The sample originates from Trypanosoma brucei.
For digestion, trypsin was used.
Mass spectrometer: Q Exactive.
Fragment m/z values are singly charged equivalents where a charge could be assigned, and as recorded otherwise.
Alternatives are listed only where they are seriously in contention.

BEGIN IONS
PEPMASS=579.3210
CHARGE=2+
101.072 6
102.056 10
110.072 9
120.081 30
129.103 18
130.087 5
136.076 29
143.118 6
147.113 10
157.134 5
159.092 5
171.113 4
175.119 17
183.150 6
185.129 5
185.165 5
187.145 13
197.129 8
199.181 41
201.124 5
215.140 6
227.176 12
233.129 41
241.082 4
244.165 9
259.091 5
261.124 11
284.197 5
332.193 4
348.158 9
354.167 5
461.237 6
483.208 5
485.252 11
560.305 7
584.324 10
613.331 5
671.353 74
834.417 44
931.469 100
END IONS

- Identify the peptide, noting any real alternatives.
  LLPYSVYFR
Assignment confidence: 0.99
Close rivals: none

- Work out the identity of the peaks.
    175.119 y1+
  485.252 y3+
  584.324 y4+
  671.353 y5+
  834.417 y6+
  931.469 y7+
  227.176 b2+
  199.181 a2+
  233.129 int. PY-CO
  261.124 int. PY
  348.158 int. PYS
  120.081 imm(F)
  136.076 imm(Y)

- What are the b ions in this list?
  b2.